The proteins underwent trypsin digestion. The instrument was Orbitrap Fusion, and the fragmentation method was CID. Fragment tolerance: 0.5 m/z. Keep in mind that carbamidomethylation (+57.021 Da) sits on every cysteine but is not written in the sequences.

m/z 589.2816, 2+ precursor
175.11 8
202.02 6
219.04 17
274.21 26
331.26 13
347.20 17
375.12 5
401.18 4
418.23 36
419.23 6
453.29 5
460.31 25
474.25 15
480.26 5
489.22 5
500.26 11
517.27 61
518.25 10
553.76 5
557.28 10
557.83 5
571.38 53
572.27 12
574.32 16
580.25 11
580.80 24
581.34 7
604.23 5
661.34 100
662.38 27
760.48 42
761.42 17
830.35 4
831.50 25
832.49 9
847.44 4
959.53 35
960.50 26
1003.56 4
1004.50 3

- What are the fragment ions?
  661.34	y6
517.27	b5
760.48	y7
418.23	b4
959.53	y9
662.38	y6 M+1
274.21	y2
960.50	y9 M+1
460.31	y4
831.50	y8
347.20	b3
219.04	b2
761.42	y7 M+1
574.32	y5
331.26	y3
580.25	precursor-H2O++
500.26	b5-NH3
518.25	b5 M+1
557.28	y5-NH3
832.49	y8 M+1
175.11	y1
419.23	b4 M+1
604.23	b6
489.22	a5
480.26	y9++
553.76	y10++
401.18	b4-NH3
1003.56	b10
830.35	b8-NH3
847.44	b8
1004.50	b10 M+1

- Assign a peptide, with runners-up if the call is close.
  AM[+15.9949]QAVSNEGVR 0.99